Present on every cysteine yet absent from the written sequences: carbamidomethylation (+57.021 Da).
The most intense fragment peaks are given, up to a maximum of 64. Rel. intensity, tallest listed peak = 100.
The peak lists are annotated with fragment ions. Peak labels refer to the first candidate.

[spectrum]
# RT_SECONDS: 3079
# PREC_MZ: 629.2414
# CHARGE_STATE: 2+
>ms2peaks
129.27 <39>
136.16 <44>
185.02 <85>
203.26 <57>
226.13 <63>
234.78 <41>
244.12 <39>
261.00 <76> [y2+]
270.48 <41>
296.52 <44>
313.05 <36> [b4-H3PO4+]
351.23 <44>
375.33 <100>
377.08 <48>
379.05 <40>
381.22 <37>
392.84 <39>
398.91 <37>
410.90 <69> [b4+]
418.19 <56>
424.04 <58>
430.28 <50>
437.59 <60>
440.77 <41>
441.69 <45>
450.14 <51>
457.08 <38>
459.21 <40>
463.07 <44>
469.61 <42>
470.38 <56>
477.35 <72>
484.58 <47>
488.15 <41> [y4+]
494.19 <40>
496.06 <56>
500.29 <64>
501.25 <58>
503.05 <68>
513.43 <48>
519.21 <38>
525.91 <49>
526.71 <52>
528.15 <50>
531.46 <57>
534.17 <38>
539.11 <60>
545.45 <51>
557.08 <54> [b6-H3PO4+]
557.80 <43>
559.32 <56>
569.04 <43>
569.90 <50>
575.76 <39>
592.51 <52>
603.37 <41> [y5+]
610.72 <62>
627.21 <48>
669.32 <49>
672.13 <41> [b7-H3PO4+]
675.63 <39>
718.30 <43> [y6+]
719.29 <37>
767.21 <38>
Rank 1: GAS[Phospho]DEDDINNK - 99%
Molecular formula: C45H73N14O26P
Theoretical neutral mass: 1256.4558 Da
Error: +9.9 ppm
Explained intensity: 13%
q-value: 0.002
Protein match: Transcriptional regulatory protein RXT2 (RXT2, P38255)
Protein positions: 247-257
Taxon: Saccharomyces cerevisiae
Precursor neutral mass: 1256.468 Da

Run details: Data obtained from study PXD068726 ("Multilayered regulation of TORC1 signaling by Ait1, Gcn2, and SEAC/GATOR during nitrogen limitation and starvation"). The material is from Saccharomyces cerevisiae. Protease for the digest: trypsin. Instrument of acquisition: Orbitrap Fusion Lumos. Low-resolution MS/MS; allow 0.5 m/z on fragment masses.